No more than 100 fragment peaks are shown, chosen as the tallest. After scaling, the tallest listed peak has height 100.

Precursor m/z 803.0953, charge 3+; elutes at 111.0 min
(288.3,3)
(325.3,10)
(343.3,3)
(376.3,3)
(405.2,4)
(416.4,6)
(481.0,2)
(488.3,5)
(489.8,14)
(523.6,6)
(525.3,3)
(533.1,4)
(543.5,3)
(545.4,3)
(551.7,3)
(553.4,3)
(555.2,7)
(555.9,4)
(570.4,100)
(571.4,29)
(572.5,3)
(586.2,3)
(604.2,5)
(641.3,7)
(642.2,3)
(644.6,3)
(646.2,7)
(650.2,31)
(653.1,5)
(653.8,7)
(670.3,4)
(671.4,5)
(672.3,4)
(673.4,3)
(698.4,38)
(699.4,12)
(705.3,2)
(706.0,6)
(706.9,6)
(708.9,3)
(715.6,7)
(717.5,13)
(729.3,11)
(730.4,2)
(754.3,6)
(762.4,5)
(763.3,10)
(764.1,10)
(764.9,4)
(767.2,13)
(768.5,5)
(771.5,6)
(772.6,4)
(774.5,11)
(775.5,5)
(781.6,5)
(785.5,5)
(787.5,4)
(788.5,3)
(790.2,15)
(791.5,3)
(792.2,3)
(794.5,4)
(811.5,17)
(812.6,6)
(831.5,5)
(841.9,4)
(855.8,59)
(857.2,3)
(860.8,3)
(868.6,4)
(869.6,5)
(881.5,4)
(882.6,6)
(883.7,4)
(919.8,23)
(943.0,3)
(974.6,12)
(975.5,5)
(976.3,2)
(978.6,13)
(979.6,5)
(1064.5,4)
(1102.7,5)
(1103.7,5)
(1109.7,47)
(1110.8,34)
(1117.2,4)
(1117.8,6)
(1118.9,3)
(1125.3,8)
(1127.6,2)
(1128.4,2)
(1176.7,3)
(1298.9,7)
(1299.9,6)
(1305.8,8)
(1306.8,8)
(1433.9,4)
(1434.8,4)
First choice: (+229.16)-ITTTQGM(+15.99)MPVQYIQPGQIR
Confidence: confident
Modifications: a TMT 6/10/11-plex tag on the N-terminus and oxidation on M7
Chemical formula: C102[13C]4H176N27[15N]O31S2
Error: +1.6 ppm
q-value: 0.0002
Neutral mass: 2406.264 Da
Order taken from the database: P9-V10, P15-Q17
Fragment matches:
288.3: y2
570.4: y5
698.4: y6
811.5: y7
974.6: y8
1102.7: y9
1298.9: y11
650.2: y11(2+)
715.6: y12(2+)
881.5: y15(2+)
343.3: b1
545.4: b3
774.5: b5
831.5: b6
978.6: b7
489.8: b7(2+)
1109.7: b8
1305.8: b10
1433.9: b11
717.5: b11(2+)
855.8: b13(2+)
919.8: b14(2+)
1117.2: b18(2+)
553.4: y5-NH3
794.5: y7-NH3
790.2: b12-H2O(2+)
571.4: y5 13C
699.4: y6 13C
775.5: b5 13C
812.6: y7 13C
975.5: y8 13C
979.6: b7 13C
1110.8: b8 13C
1299.9: y11 13C
1306.8: b10 13C

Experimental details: The sample analysed here came from Paratrimastix pyriformis. Sample details: material: cells; tmt channels: differential centrifugation subcellular fractions (LOPIT). Digestion was done with trypsin. Fragmentation by CID; spectra measured on Orbitrap Fusion. Fragment tolerance: 0.5 m/z.